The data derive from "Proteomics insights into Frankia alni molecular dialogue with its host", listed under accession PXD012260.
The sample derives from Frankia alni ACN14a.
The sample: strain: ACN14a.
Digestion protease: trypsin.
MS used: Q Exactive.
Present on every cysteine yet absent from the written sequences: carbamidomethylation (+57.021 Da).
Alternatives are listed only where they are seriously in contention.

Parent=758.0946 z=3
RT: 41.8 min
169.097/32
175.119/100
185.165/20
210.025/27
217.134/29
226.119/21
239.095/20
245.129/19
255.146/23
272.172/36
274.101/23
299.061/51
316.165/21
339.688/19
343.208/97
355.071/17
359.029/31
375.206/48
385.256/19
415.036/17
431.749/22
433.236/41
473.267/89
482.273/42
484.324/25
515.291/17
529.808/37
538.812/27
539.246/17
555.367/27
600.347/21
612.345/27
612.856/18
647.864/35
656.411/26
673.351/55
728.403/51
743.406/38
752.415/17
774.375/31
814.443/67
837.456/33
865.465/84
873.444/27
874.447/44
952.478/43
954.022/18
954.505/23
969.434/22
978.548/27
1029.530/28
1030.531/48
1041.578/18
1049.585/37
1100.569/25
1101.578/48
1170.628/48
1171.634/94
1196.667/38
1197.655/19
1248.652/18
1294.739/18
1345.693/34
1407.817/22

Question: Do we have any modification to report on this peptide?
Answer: None to report.

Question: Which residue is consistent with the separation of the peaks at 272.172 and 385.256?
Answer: The interval measures 113.084 and matches leucine or isoleucine (L/I), residue mass 113.084.

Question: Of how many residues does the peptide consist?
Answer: 20 residues long.

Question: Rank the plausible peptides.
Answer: LRAEHAALTLFAIHQQSLPR
Posterior probability: 0.99

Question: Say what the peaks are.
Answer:
175.119 → y1
272.172 → y2
385.256 → y3
600.347 → y5
728.403 → y6
865.465 → y7
433.236 → y7++
978.548 → y8
1049.585 → y9
339.688 → b6++
375.206 → b7++
431.749 → b8++
482.273 → b9++
538.812 → b10++
612.345 → b11++
1294.739 → b12
647.864 → b12++
1407.817 → b13
255.146 → y2-NH3
473.267 → b9-H2O++
529.808 → b10-H2O++
752.415 → precursor-NH3+++

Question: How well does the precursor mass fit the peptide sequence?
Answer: Theory gives m/z 758.0939; the error is then +0.9 ppm.

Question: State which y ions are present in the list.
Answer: y1, y2, y3, y5, y6, y7, y8 and y9.

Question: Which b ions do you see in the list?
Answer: b6, b7, b8, b9, b10, b11, b12 and b13.